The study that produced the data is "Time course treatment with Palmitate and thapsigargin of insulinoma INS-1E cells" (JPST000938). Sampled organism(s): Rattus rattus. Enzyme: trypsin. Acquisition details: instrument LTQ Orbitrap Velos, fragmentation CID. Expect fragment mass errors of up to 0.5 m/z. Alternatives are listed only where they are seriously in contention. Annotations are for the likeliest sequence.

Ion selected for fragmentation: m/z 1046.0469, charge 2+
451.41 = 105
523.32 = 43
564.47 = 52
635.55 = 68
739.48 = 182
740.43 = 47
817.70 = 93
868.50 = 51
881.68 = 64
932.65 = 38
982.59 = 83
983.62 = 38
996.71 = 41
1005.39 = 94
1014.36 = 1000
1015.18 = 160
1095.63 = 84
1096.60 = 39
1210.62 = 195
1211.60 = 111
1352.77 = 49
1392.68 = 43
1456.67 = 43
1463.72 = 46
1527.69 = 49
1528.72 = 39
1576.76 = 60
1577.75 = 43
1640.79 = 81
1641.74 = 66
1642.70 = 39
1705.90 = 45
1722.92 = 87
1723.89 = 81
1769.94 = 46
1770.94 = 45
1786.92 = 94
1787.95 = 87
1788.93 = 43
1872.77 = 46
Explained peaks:
451.41,y1+
564.47,y2+
635.55,y3+
881.68,y5+
996.71,y6+
1352.77,y9+
523.32,b1+
739.48,b3+
868.50,b4+
982.59,b5+
1095.63,b6+
1210.62,b7+
1456.67,b9+
1527.69,b10+
1640.79,b11+
740.43,b3+ isotope
983.62,b5+ isotope
1096.60,b6+ isotope
1211.60,b7+ isotope
1528.72,b10+ isotope
1641.74,b11+ isotope
Top candidate: [iTRAQ8plex]-W[Dioxidation]TDENIDM[Oxidation]VALK[iTRAQ8plex]
Posterior probability: 0.90
Molecular formula: C77[13C]14H147N21[15N]2O30S; Calculated mass: 2090.0815 Da; Precursor error: -1.1 ppm; Explained intensity: 41%; Bonds covered: 9 of 11; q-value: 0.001; Protein match: Cytoplasmic dynein 1 heavy chain 1 (Dync1h1, P38650); Residues: 2843-2854; Precursor neutral mass: 2090.079 Da; Order not fixed by the main ion series: T2-D3, M8-V9